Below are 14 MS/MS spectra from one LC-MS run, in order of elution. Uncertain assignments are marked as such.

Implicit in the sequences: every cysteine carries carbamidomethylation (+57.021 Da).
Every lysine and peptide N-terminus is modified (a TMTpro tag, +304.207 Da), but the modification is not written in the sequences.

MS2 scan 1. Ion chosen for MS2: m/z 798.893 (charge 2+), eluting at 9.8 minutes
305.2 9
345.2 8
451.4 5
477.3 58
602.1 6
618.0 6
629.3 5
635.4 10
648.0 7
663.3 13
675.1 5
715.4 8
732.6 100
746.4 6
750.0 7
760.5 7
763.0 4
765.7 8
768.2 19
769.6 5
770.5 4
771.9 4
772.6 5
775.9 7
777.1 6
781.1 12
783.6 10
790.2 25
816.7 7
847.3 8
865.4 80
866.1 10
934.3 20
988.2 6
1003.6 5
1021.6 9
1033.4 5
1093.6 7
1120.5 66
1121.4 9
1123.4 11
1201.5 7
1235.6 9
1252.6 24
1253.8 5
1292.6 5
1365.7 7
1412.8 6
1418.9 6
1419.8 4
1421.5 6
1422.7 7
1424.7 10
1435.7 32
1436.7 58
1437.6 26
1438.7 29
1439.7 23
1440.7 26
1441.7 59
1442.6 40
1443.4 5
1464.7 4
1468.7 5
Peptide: GDSVSDNGSEAVR
Chance of being right: 0.99
Chemical formula: C57[13C]7H106N18[15N]2O27; Bond coverage: 9 of 12; From protein: Programmed cell death protein 4 (Pdcd4, Q61823); Order not shown by the fragments: N7-S9, A11-V12
Fragment annotation:
345.2: y3
477.3: b2
635.4: a4
663.3: b4
715.4: y7-17
732.6: y7
847.3: y8
865.4: b6
934.3: y9
1033.4: y10
1120.5: y11
1121.4: y11+i
1123.4: b9
1235.6: y12
1252.6: b10
1253.8: b10+i
1422.7: b12

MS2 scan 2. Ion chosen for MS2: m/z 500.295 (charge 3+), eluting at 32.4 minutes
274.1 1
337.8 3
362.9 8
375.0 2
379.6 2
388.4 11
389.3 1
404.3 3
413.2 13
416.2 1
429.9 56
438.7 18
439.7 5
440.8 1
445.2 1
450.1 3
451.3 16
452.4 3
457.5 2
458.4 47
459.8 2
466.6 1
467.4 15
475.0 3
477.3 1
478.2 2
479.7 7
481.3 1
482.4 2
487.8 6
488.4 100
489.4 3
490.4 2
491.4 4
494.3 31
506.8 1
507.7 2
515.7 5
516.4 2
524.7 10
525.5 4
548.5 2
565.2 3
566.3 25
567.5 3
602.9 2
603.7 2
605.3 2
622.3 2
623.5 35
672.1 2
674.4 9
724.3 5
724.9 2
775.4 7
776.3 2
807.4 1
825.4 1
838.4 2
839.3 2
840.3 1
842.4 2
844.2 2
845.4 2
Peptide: AGGLATTGDK
Chance of being right: 0.99
Chemical formula: C52[13C]14H113N13[15N]4O21; Bond coverage: 5 of 9; Order not shown by the fragments: A1-A5
Fragment annotation:
337.8: b5^2
388.4: b6^2
413.2: y5^2
429.9: b7-18^2
438.7: b7^2
451.3: y1
452.4: y1+i
458.4: b8-18^2
467.4: b8^2
494.3: precursor-18^3
524.7: b9^2
566.3: y2
567.5: y2+i
623.5: y3
674.4: b5
724.3: y4
775.4: b6
776.3: b6+i

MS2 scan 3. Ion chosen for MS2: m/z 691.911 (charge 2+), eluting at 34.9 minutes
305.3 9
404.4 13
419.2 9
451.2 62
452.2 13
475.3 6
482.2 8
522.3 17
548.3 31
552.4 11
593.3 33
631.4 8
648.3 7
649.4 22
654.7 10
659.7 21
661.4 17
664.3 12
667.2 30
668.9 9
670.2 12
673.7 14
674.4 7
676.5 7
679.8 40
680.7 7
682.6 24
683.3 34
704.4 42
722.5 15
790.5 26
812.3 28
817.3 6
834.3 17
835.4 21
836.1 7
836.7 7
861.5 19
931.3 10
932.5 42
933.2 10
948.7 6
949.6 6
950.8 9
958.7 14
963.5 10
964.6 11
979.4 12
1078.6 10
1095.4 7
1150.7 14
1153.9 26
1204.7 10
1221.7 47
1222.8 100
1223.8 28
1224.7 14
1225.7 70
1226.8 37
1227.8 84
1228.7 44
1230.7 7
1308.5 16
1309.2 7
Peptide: NELEAAK
Chance of being right: 0.99
Chemical formula: C48[13C]14H105N11[15N]4O19; Bond coverage: 6 of 6; Order not shown by the fragments: none
Fragment annotation:
419.2: b1
451.2: y1
452.2: y1+i
522.3: y2
548.3: b2
593.3: y3
661.4: b3
683.3: precursor-18^2
722.5: y4
790.5: b4
835.4: y5
861.5: b5
932.5: b6
964.6: y6

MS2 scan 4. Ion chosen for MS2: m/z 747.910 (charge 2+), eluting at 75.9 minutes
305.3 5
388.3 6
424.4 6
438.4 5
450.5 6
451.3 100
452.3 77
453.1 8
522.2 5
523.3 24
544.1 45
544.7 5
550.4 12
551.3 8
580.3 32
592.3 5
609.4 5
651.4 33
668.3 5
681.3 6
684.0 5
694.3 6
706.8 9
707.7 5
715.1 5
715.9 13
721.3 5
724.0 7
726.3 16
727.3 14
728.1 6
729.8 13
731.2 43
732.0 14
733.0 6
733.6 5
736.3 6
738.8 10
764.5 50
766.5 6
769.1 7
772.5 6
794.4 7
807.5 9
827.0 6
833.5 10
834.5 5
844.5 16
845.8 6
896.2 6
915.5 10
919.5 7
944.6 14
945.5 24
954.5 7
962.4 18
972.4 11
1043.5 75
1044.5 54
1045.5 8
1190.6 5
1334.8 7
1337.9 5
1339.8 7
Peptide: MSQYTEK
Chance of being right: 0.90
Chemical formula: C53[13C]14H109N11[15N]4O20S; Bond coverage: 5 of 6; From protein: E3 ubiquitin-protein ligase Praja-2 (Pja2, Q80U04); Order not shown by the fragments: M1-S2
Fragment annotation:
451.3: y1
523.3: b2
580.3: y2
651.4: b3
681.3: y3
738.8: precursor-18^2
844.5: y4
915.5: b5
954.5: y5-18
972.4: y5

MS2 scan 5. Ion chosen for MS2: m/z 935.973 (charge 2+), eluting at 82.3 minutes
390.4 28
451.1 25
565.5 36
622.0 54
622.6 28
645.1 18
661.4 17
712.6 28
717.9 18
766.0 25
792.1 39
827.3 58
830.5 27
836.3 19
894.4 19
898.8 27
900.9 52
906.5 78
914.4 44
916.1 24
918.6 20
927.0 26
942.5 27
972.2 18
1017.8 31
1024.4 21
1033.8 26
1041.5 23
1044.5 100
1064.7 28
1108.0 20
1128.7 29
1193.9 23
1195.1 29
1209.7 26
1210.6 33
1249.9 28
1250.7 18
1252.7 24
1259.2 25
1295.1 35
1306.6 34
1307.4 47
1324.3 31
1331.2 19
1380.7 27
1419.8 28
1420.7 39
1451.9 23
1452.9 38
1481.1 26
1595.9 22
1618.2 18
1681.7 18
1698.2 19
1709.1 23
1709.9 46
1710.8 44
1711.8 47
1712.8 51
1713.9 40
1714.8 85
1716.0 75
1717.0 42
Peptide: EMFDDVSYEK
Chance of being right: 0.99
Chemical formula: C71[13C]14H129N13[15N]4O27S; Bond coverage: 7 of 9; Order not shown by the fragments: E1-M2, Y8-E9
Fragment annotation:
451.1: y1
565.5: b2
712.6: b3
827.3: b4
830.5: y4
927.0: precursor-18^2
942.5: b5
1041.5: b6
1044.5: y6
1128.7: b7
1306.6: y8
1419.8: y9-18
1420.7: b9

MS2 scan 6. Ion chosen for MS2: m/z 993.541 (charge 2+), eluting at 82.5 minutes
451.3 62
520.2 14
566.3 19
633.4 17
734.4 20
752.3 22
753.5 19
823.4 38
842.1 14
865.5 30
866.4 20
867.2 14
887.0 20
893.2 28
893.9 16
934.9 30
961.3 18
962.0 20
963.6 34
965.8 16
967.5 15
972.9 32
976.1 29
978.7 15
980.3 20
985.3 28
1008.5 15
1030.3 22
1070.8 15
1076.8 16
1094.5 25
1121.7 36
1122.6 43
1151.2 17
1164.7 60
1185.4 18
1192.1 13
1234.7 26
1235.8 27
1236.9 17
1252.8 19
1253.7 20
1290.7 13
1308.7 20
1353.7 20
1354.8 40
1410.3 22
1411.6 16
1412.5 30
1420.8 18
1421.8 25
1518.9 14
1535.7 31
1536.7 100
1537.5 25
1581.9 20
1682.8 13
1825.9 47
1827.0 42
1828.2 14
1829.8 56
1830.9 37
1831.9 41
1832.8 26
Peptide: TNITGSQDIWDK
Chance of being right: 0.99
Chemical formula: C75[13C]14H142N18[15N]4O28; Bond coverage: 6 of 11; From protein: Estradiol 17-beta-dehydrogenase 2 (Hsd17b2, P51658); Order not shown by the fragments: T1-N2, T4-D8
Fragment annotation:
451.3: y1
520.2: b2
566.3: y2
633.4: b3
734.4: b4 or y3-18
752.3: y3
865.5: y4
866.4: y4+i
1121.7: b8
1234.7: b9
1353.7: y9
1420.8: b10
1535.7: b11

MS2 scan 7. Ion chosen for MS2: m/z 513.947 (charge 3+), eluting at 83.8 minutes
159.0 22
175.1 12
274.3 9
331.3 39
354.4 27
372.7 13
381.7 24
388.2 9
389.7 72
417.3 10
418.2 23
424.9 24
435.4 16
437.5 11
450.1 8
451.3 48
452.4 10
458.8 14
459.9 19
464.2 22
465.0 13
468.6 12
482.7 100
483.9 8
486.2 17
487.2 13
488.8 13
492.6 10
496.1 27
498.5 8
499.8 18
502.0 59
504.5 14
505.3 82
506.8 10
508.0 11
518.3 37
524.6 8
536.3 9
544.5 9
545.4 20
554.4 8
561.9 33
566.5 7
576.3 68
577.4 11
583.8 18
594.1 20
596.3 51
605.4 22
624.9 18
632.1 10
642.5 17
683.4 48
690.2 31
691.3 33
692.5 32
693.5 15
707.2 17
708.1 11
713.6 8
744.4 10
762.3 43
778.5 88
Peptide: SMALAWASSGVR
Chance of being right: 0.99
Chemical formula: C61[13C]7H111N17[15N]2O19S; Bond coverage: 8 of 11; From protein: Peroxisomal trans-2-enoyl-CoA reductase (Pecr, Q99MZ7); Order not shown by the fragments: S1-L4
Fragment annotation:
159.0: W immonium
175.1: y1
274.3: y2
331.3: y3
381.7: y7^2
417.3: y8^2
418.2: y4
482.7: b6^2
505.3: y5
508.0: precursor-18^3
518.3: b7^2
561.9: b8^2
576.3: y6
577.4: y6+i
596.3: b9-18^2
605.4: b9^2
624.9: b10-18^2
683.4: b11^2
762.3: y7
778.5: b5

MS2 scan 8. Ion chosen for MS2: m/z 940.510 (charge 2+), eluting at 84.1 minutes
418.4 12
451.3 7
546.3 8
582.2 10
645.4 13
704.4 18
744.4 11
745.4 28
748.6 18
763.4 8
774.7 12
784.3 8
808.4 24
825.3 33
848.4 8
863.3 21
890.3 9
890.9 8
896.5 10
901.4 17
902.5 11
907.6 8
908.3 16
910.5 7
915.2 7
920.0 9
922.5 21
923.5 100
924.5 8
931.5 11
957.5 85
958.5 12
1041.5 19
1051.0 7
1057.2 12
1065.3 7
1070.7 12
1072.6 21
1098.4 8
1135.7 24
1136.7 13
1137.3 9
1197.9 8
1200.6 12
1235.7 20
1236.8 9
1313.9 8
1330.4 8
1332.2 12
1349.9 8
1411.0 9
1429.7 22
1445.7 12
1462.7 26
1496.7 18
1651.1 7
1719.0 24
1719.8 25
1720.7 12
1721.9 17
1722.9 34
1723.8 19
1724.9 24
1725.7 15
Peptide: IQVYDPDYMK
Chance of being right: 0.99
Chemical formula: C74[13C]14H136N14[15N]4O24S; Bond coverage: 8 of 9; Order not shown by the fragments: P6-D7
Fragment annotation:
418.4: b1
451.3: y1
546.3: b2
582.2: y2
645.4: b3
745.4: y3
808.4: b4
923.5: b5
924.5: b5+i
931.5: precursor-18^2
957.5: y5
958.5: y5+i
1072.6: y6
1135.7: b7
1136.7: b7+i
1235.7: y7
1236.8: y7+i
1429.7: b9
1445.7: y9-17
1462.7: y9

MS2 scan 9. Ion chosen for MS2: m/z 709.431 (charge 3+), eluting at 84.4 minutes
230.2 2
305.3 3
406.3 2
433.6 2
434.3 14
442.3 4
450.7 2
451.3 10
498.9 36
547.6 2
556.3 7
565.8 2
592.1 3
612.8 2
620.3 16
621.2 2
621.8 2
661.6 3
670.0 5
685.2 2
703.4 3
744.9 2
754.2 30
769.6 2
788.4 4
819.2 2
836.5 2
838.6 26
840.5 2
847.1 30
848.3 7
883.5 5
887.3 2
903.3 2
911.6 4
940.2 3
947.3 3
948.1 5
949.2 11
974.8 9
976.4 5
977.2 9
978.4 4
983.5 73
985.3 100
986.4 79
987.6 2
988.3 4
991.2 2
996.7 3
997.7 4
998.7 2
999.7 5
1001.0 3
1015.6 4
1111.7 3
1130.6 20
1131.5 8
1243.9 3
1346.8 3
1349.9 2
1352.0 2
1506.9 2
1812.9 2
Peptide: EWPANLDLKK
Chance of being right: 0.99
Chemical formula: C80[13C]21H163N17[15N]6O25; Bond coverage: 7 of 9; From protein: Carbamoyl-phosphate synthase [ammonia], mitochondrial (Cps1, Q8C196); Order not shown by the fragments: P3-A4, N5-L6
Fragment annotation:
406.3: a1
434.3: b1
442.3: y2^2
451.3: y1
498.9: y3^2
620.3: b2
621.2: b2+i
670.0: y6^2
703.4: precursor-18^3
744.9: y8-18^2
754.2: y8^2
788.4: b4
838.6: b9^2
847.1: y9^2
883.5: y2
996.7: y3
1015.6: b6
1111.7: y4
1130.6: b7
1131.5: b7+i
1243.9: b8
1506.9: y8

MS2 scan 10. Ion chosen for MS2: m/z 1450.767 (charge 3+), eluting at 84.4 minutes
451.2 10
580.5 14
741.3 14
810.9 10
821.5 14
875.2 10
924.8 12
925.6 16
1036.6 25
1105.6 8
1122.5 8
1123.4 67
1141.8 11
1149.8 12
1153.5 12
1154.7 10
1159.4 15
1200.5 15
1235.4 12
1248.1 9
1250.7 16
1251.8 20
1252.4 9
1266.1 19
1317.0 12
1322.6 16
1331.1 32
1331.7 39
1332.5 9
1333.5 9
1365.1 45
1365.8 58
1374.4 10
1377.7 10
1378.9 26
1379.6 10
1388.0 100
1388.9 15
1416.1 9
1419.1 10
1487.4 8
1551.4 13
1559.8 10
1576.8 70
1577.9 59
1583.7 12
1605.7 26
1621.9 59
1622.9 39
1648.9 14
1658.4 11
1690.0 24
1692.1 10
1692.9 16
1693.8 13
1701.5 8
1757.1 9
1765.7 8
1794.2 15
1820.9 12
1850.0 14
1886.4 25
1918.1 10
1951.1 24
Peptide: VISHAISEHVEDAGVHSGDATLMLPTQTISQGAIEK
Chance of being right: 0.99
Chemical formula: C176[13C]14H311N47[15N]4O62S; Bond coverage: 18 of 35; From protein: Carbamoyl-phosphate synthase [ammonia], mitochondrial (Cps1, Q8C196); Order not shown by the fragments: V1-H4, A5-I6, S7-E8, H9-V10, E11-D12, G14-V15, H16-D19, A20-L22, P25-Q27, T28-I29, A33-I34
Fragment annotation:
451.2: y1
580.5: y2
741.3: b4
821.5: y5
925.6: b6
1036.6: y7
1123.4: b19^2
1141.8: b8
1149.8: y8 or b20-18^2
1250.7: y9
1251.8: y21^2
1266.1: b22^2
1331.1: b23^2
1365.1: y24^2
1377.7: b10
1378.9: y10 or b24-18^2
1388.0: b24^2
1487.4: y26^2
1576.8: y12
1577.9: y12+i
1605.7: y28^2
1621.9: b12
1622.9: b12+i
1648.9: b29-18^2
1690.0: y13
1692.9: b13
1693.8: b13+i
1701.5: b30^2
1765.7: b31^2
1794.2: b32^2
1886.4: b34^2

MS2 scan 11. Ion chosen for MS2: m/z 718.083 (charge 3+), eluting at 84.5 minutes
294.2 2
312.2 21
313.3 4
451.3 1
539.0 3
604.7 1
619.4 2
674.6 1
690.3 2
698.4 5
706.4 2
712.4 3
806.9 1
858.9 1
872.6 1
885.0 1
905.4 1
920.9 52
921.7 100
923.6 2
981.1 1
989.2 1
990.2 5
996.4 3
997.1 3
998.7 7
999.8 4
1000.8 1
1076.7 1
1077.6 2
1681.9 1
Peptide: NIASMVRPGGLLVIDHR
Chance of being right: 0.90
Chemical formula: C88[13C]7H163N27[15N]2O25S; Bond coverage: 1 of 16; From protein: Glycine N-methyltransferase (Gnmt, Q9QXF8); Order not shown by the fragments: N1-D15, H16-R17
Fragment annotation:
312.2: y2
712.4: precursor-18^3
920.9: b15^2

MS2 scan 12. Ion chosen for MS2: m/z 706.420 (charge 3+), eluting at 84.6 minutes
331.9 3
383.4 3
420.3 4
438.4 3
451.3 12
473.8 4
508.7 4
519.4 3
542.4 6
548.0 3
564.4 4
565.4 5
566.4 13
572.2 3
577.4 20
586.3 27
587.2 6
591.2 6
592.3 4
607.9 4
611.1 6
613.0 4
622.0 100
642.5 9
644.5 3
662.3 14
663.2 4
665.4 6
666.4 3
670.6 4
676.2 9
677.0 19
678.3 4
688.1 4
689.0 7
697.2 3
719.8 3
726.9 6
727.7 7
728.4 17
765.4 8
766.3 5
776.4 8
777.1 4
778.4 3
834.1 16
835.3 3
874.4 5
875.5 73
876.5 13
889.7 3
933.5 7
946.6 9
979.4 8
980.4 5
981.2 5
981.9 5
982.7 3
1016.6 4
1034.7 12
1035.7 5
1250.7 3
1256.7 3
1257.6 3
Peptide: LSTLDVTHAPLVDK
Chance of being right: 0.99
Chemical formula: C83[13C]14H163N19[15N]4O28; Bond coverage: 8 of 13; From protein: Glycine N-acyltransferase-like protein (Gm4952, Q5FW57); Order not shown by the fragments: L1-D5, P10-L11
Fragment annotation:
451.3: y1
542.4: y7^2
566.4: y2
577.4: b8-18^2
586.3: b8^2
622.0: b9^2
642.5: y9^2
665.4: y3
726.9: b11^2
776.4: b12^2
834.1: b13^2
875.5: y5
876.5: y5+i
933.5: b6
946.6: y6
1016.6: b7-18
1034.7: b7
1035.7: b7+i

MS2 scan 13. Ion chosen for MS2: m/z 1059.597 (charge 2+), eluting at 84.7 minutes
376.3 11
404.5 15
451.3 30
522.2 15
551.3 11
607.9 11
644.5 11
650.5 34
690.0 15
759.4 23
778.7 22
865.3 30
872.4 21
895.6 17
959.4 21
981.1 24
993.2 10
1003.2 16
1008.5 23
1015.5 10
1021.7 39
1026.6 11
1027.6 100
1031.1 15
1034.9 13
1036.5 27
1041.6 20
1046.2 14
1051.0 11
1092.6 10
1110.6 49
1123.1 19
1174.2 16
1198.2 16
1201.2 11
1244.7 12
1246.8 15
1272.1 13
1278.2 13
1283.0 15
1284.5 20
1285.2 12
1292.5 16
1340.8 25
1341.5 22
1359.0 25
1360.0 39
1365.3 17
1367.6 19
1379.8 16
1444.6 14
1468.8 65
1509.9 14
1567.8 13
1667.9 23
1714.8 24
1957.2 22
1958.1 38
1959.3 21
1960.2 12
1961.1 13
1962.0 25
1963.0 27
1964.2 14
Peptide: VFVTSGLGGMSGAQAK
Chance of being right: 0.99
Chemical formula: C81[13C]14H158N20[15N]4O27S; Bond coverage: 9 of 15; From protein: Urocanate hydratase (Uroc1, Q8VC12); Order not shown by the fragments: S5-G6, G8-S11, G12-Q14
Fragment annotation:
376.3: a1
404.5: b1
451.3: y1
522.2: y2
551.3: b2
650.5: y3 or b3
778.7: y5
895.6: b6
1008.5: b7
1036.5: y8-17
1092.6: y9-18
1110.6: y9
1340.8: b11
1367.6: y12
1379.8: b12-18
1468.8: y13
1567.8: y14
1667.9: b15
1714.8: y15

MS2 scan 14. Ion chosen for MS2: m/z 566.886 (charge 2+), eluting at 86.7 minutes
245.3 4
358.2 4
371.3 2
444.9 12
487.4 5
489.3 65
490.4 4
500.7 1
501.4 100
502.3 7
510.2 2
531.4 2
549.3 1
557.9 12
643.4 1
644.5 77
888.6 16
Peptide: ILIPFLL
Chance of being right: 0.25
Not ruled out: LLLPFLL (prob. 0.25); IIIPFLL (prob. 0.25); LLIPFLL (prob. 0.25)
Leucine and isoleucine cannot be told apart here.
Fragment annotation under the best match:
245.3: y2
489.3: y4
490.4: y4+i
531.4: b2
557.9: precursor-18^2
644.5: b3
888.6: b5

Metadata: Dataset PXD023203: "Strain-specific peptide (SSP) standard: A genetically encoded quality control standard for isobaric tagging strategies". The sample analysed here came from Mus musculus. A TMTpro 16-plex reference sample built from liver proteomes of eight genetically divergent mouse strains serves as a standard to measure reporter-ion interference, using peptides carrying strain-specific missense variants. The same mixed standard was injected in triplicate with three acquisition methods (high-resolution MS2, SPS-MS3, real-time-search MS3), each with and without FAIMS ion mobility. Experimental condition: material: liver; mixed channels: liver from 8 mouse strains (129S1/SvImJ, A/J, C57BL/6J, CAST/EiJ, NOD/ShiLtJ, NZO/HlLtJ, PWK/PhJ, WSB/EiJ). Cleaved with trypsin. MS/MS on Orbitrap Eclipse, fragmentation by CID. Expect fragment mass errors of up to 0.5 m/z.